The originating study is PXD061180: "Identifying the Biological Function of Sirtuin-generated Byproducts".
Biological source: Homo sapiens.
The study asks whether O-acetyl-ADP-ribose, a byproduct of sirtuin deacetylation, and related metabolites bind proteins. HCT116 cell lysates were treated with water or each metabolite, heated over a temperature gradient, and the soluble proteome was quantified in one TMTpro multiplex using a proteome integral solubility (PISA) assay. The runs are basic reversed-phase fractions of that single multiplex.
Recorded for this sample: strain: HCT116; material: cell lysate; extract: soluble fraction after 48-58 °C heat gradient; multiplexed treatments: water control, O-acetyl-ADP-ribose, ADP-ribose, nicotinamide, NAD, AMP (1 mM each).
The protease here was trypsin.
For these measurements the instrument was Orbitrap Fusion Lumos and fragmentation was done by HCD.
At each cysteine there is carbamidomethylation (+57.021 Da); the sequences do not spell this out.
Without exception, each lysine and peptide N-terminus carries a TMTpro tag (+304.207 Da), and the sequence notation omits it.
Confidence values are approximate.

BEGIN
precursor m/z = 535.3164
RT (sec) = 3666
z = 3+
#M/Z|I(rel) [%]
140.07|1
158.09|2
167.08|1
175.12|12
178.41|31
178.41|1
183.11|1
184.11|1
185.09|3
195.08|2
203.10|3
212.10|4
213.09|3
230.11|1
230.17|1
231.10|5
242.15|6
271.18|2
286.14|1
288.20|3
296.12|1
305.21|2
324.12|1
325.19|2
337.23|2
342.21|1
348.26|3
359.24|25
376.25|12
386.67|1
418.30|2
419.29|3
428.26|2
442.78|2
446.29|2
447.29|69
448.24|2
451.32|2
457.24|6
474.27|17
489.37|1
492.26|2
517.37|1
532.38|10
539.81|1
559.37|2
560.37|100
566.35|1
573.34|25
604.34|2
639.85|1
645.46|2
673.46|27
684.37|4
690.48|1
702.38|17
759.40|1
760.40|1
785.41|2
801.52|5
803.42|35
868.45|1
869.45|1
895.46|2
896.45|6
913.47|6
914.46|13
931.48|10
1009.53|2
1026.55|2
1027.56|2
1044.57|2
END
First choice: AAILQTEVDALR, 99%
Modified residues: only the fixed ones
Molecular formula: C64[13C]7H123N17[15N]2O22
Cleavages seen: 11 of 11
Measured neutral mass: 1602.927 Da
Residues whose order the peaks leave open: none
Assignments: 175.12: y1+ | 288.20: y2+ | 359.24: y3+ | 474.27: y4+ | 573.34: y5+ | 702.38: y6+ | 803.42: y7+ | 931.48: y8+ | 1044.57: y9+ | 376.25: b1+ | 447.29: b2+ | 560.37: b3+ | 673.46: b4+ | 801.52: b5+ | 158.09: y1-NH3+ | 271.18: y2-NH3+ | 342.21: y3-NH3+ | 457.24: y4-NH3+ | 684.37: y6-H2O+ | 785.41: y7-H2O+ | 913.47: y8-H2O+ | 914.46: y8-NH3+ | 1026.55: y9-H2O+ | 348.26: a1+ | 419.29: a2+ | 532.38: a3+ | 645.46: a4+ | 203.10: internal TE-CO | 212.10: internal QT-H2O | 213.09: internal TE-H2O | 230.11: internal QT | 231.10: internal TE | 242.15: internal LQ | 286.14: internal VDA | 305.21: intact tag | 1027.56: y9-H2O+ M+1